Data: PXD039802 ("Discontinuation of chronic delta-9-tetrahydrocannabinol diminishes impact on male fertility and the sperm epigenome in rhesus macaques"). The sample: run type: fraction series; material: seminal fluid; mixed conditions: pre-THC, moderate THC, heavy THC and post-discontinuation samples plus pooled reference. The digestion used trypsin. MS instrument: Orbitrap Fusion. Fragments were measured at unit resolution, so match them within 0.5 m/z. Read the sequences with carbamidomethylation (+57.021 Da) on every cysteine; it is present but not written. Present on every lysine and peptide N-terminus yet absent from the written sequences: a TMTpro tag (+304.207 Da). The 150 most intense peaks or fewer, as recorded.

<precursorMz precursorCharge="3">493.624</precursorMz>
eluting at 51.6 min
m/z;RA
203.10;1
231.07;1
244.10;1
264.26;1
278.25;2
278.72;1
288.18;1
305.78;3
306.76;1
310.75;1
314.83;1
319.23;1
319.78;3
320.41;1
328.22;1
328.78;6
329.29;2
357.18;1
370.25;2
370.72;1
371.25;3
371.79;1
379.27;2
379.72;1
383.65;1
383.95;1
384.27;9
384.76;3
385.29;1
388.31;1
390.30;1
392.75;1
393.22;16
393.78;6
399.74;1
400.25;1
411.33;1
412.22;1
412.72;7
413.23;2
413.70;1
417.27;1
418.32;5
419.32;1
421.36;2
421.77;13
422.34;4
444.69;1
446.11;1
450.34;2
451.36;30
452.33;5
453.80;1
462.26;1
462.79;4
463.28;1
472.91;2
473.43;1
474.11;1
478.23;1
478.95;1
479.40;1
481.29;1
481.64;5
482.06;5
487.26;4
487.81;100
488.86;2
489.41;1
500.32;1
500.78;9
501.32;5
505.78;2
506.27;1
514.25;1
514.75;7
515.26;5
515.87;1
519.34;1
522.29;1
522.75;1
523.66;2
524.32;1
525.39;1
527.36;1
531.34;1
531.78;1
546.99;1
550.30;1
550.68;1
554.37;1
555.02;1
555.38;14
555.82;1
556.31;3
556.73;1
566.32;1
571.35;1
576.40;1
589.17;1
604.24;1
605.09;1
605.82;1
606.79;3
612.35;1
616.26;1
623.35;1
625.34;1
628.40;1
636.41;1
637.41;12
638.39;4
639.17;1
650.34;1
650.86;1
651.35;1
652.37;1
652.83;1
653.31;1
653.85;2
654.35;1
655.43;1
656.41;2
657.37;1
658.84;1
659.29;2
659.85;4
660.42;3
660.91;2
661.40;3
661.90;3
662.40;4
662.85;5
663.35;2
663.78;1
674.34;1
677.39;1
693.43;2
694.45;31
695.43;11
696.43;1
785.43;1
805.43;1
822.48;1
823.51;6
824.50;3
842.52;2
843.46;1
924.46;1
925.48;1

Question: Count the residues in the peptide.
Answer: Residue count: 7.

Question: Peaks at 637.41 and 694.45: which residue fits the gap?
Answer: The residue matching the gap of 57.04 is glycine (G), residue mass 57.02.

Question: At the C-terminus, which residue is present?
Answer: Residue: lysine (K).

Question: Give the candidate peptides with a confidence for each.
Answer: IHTEGWK
Probability: 99%

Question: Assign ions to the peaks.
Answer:
mz,ion
278.25,b2(2+)
328.78,b3(2+)
384.27,b4-H2O(2+)
393.22,b4(2+)
418.32,b1
419.32,b1 M+1
421.77,b5(2+)
451.36,y1
452.33,y1 M+1
462.79,y5(2+)
487.81,prec-H2O(3+)
514.75,b6(2+)
555.38,b2
637.41,y2
656.41,b3
657.37,b3 M+1
694.45,y3
695.43,y3 M+1
823.51,y4

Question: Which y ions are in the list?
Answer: y1, y2, y3, y4 and y5.